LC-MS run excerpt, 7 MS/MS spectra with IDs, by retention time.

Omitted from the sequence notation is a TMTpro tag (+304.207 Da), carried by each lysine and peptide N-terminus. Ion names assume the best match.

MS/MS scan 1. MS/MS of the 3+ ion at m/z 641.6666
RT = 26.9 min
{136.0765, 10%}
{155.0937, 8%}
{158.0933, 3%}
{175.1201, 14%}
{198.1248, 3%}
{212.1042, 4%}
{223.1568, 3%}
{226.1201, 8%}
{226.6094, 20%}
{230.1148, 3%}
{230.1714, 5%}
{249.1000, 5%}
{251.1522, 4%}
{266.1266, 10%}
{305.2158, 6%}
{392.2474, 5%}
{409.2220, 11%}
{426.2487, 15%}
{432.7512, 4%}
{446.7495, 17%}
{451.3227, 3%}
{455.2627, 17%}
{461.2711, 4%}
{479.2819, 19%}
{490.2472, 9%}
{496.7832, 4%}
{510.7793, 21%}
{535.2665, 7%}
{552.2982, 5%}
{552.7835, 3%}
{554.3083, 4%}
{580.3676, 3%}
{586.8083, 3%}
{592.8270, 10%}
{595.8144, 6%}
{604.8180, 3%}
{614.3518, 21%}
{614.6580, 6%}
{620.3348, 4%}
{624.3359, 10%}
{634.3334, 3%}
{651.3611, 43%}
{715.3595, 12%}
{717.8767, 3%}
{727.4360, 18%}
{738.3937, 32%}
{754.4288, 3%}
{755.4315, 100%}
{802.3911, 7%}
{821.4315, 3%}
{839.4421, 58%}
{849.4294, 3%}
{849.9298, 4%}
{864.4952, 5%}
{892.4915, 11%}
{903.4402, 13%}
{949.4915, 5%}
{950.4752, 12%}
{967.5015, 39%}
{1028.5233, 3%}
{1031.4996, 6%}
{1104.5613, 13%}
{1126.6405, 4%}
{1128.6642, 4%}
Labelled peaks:
y1 +R: 175.12
y4 +PAM(ox): 490.25
y6 +PQ: 715.36
y7 +S: 802.39
y8 +T: 903.44
y9 +Q: 1031.50
b1 +S: 392.25
b2 +S: 479.28
b4 +YL: 755.43
b5 +H: 892.49
b5(2+): 446.75
b6(2+) +Q: 510.78
b8(2+) +TS: 604.82
y1-NH3: 158.09
y4-CH4SO: 426.25
y5-CH4SO: 554.31
y6-CH4SO: 651.36
y7-CH4SO: 738.39
y8-CH4SO: 839.44
y9-CH4SO: 967.50
b2-H2O: 461.27
b3-H2O: 624.34
b7-NH3: 1104.56
b7-H2O(2+): 552.30
b7-NH3(2+): 552.78
b8-H2O(2+): 595.81
a3: 614.35
a4: 727.44
a5: 864.50
p-CH4SO(3+): 620.33
internal PQ-CO: 198.12
internal QT-H2O: 212.10
internal LH-CO: 223.16
internal PQ: 226.12
internal QT: 230.11
internal LH: 251.15
internal HQ: 266.13
Y immonium: 136.08
cleaved tag: 305.22
Best match: SSYLHQTSPQPAM(ox)R (99%)

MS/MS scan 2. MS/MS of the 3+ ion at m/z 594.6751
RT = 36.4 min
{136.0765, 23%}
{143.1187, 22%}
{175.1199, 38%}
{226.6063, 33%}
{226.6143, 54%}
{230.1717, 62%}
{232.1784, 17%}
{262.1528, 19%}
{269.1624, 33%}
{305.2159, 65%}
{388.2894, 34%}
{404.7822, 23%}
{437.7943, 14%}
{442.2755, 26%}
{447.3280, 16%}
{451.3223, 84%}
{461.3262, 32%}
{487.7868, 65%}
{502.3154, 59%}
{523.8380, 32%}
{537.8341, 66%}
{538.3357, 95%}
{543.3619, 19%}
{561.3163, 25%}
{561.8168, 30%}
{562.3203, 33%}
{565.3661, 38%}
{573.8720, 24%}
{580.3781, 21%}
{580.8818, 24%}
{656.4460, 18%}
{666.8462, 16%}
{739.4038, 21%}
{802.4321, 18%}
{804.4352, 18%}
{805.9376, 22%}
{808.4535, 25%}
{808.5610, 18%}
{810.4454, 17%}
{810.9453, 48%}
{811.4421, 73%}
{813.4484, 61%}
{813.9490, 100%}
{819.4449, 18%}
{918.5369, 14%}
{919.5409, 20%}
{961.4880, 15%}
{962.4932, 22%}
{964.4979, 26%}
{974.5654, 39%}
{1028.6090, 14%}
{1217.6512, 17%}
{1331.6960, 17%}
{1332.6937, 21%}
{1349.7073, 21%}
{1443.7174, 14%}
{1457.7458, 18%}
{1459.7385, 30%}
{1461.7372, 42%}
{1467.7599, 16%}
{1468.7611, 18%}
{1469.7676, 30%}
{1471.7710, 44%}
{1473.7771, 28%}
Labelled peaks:
y1 +K: 451.32
y2 +N: 565.37
y4 +NE: 808.45
b6: 974.57
b6(2+): 487.79
b8 +NE: 1217.65
b9 +N: 1331.70
y6-H2O: 962.49
b2-NH3: 543.36
b3-NH3: 656.45
cleaved tag: 305.22
b9+i: 1332.69
Best match: VRIEGDNENK (90%)

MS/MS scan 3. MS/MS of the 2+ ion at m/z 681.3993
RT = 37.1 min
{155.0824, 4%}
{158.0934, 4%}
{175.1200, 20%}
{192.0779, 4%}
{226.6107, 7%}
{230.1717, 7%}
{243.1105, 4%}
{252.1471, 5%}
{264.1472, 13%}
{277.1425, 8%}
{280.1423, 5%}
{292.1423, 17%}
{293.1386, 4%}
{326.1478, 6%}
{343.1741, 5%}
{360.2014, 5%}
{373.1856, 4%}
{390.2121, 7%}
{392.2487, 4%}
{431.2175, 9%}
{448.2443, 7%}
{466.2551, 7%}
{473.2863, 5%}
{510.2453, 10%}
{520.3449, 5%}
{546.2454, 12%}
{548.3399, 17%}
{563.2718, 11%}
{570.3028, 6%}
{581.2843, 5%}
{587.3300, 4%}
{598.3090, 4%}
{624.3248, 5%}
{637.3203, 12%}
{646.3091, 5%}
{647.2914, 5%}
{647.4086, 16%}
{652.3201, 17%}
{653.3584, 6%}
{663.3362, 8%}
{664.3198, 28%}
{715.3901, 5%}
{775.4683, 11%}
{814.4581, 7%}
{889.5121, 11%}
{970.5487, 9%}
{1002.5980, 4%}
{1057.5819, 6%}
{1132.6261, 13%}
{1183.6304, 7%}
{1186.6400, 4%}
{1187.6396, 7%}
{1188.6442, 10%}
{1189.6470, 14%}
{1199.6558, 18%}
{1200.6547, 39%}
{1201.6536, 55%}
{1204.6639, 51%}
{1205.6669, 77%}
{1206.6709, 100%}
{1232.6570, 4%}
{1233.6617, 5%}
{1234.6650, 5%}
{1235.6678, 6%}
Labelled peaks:
y1 +R: 175.12
y3 +GQ: 360.20
y4 +I: 473.29
y5 +N: 587.33
y6 +Q: 715.39
y7 +V: 814.46
y9 +GV: 970.55
b1 +S: 392.25
b3 +GV: 548.34
b4 +V: 647.41
b5 +Q: 775.47
b6 +N: 889.51
b7 +I: 1002.60
y1-NH3: 158.09
y3-NH3: 343.17
y5-NH3: 570.30
a3: 520.34
Best match: SGVVQNIGQR (99%)

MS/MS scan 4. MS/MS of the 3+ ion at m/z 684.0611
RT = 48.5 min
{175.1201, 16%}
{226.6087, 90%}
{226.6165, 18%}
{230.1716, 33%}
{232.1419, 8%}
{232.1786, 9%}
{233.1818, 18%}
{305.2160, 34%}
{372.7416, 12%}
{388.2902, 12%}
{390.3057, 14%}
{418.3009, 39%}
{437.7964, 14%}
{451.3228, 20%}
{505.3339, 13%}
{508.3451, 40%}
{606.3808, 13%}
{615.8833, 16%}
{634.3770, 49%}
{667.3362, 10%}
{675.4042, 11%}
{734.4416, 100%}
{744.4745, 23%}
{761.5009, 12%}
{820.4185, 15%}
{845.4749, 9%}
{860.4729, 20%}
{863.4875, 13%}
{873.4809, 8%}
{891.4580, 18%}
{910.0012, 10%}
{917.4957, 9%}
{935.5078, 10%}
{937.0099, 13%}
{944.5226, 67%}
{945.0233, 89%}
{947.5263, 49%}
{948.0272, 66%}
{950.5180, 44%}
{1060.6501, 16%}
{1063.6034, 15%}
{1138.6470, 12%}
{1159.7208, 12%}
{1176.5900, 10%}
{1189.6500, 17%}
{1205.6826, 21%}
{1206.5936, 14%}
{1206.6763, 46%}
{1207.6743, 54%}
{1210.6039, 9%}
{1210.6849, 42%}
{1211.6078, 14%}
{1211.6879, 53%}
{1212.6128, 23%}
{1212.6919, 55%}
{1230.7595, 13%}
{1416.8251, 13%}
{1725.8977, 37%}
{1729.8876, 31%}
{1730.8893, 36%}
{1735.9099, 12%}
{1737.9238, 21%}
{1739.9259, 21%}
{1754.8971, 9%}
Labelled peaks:
y1 +K: 451.32
y2 +G: 508.35
y4 +PR: 761.50
y5(2+) +L: 437.80
y7 +GE: 1060.65
y8 +V: 1159.72
y9 +A: 1230.76
y9(2+): 615.88
y11 +GE: 1416.83
b6: 820.42
b7 +A: 891.46
b10 +VGE: 1176.59
y4-NH3: 744.47
y4-NH3(2+): 372.74
cleaved tag: 305.22
Best match: GGSQGEAVGELPRGK (90%)

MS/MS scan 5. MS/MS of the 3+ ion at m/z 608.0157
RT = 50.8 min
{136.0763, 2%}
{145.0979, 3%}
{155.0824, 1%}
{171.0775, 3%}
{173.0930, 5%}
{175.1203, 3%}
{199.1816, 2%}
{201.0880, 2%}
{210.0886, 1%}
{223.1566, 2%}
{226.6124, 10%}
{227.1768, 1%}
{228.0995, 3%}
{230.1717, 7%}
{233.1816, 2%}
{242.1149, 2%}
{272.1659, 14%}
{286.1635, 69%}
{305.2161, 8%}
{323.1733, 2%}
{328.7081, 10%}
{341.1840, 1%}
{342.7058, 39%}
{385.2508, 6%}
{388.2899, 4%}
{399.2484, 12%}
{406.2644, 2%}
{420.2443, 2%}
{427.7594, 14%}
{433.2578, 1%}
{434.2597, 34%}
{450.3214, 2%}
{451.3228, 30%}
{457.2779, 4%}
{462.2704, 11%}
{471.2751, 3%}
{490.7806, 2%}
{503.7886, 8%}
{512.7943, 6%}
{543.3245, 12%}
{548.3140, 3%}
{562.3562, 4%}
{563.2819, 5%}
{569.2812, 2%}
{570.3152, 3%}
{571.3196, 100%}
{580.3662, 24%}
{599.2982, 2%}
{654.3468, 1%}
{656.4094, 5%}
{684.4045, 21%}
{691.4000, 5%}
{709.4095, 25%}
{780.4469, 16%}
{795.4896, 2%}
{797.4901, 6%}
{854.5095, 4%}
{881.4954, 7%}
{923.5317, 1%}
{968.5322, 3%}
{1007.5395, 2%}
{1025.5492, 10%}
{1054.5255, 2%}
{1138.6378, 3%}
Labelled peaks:
y1 +K: 451.32
y2 +E: 580.37
y3 +E: 709.41
y4 +A: 780.45
y5 +T: 881.50
y6 +S: 968.53
y7 +G: 1025.55
y8 +L: 1138.64
b1 +E: 434.26
b2 +H: 571.32
b2(2+): 286.16
b3 +L: 684.40
b3(2+): 342.71
b4 +L: 797.49
b4(2+): 399.25
b5 +G: 854.51
b5(2+): 427.76
b6(2+) +S: 471.28
y2-H2O: 562.36
y3-H2O: 691.40
y7-H2O: 1007.54
b6-H2O: 923.53
b6-H2O(2+): 462.27
b7-H2O(2+): 512.79
b8-H2O(2+): 548.31
a1: 406.26
a2: 543.32
a3: 656.41
internal TA-CO: 145.10
internal TA-H2O: 155.08
internal TA: 173.09
internal LL-CO: 199.18
internal AE: 201.09
internal LL: 227.18
cleaved tag: 305.22
Best match: EHLLGSTAEEK (99%)

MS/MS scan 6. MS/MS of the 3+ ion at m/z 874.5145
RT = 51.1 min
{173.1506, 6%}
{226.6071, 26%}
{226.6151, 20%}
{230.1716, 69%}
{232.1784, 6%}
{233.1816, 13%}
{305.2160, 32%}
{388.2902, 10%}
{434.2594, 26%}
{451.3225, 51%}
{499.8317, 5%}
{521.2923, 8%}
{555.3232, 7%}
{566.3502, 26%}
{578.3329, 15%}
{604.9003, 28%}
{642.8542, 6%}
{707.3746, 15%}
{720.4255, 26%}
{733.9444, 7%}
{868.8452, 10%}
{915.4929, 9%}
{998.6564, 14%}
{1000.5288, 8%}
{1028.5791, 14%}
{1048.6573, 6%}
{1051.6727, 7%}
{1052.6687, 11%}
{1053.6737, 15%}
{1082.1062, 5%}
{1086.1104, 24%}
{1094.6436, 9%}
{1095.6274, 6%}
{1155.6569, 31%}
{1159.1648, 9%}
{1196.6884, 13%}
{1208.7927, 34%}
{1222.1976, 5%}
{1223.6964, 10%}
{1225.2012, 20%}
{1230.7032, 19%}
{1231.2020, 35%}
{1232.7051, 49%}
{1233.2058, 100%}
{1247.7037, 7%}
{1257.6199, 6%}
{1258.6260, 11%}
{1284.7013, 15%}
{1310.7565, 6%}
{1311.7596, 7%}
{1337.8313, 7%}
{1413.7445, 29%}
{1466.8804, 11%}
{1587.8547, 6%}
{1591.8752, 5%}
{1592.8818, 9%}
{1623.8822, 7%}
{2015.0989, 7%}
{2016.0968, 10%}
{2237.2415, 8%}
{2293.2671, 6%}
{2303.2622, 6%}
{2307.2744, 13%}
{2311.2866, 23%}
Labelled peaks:
y1 +K: 451.32
y2 +D: 566.35
y3 +K: 998.66
y3(2+): 499.83
y5 +PL: 1208.79
y5(2+): 604.90
y6 +E: 1337.83
y7 +E: 1466.88
y7(2+): 733.94
y11(2+): 1094.64
b1 +E: 434.26
b2 +S: 521.29
b5 +SKD: 1155.66
b5(2+): 578.33
b6 +E: 1284.70
b6(2+): 642.85
b7 +E: 1413.74
b7(2+): 707.37
b9 +PL: 1623.88
b11(2+) +KD: 1086.11
p-NH3(3+): 868.85
cleaved tag: 305.22
Best match: ESSKDEEPLKDK (99%)

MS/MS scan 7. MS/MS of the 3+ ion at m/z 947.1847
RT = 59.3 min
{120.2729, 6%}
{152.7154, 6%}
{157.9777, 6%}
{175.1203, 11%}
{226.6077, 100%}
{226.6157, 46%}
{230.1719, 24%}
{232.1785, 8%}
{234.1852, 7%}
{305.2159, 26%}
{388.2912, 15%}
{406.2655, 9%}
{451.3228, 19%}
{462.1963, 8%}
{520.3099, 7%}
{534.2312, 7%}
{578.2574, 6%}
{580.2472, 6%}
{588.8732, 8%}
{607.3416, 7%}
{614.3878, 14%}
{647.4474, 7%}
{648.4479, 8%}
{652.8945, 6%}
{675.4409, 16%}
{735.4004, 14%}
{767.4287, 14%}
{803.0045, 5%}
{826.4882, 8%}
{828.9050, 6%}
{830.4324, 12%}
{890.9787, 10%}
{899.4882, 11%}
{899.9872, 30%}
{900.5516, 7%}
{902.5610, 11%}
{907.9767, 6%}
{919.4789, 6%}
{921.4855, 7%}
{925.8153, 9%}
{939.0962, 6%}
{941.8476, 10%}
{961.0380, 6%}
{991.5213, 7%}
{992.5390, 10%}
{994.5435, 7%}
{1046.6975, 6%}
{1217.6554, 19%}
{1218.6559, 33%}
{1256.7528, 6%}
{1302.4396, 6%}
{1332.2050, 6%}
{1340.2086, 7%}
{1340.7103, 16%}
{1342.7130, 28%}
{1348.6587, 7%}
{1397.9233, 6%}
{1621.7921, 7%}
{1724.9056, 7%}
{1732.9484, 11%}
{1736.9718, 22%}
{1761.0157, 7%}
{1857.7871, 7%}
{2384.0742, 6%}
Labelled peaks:
y1 +K: 451.32
y2 +Y: 614.39
y3 +K: 1046.70
y5(2+) +EE: 652.89
y16(2+): 1217.66
b1 +T: 406.27
b2 +N: 520.31
b3 +S: 607.34
b4 +Q: 735.40
b7 +GQA: 991.52
cleaved tag: 305.22
Best match: TNSQGQASQSLEEEKYK (90%)

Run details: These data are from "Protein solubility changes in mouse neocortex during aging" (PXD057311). The sample was prepared from Mus musculus. Experimental condition: run type: fraction series; material: neocortex; fraction: basic pH fraction 64. Digestion was done with trypsin. Instrument: Orbitrap Exploris 480; fragmentation: HCD.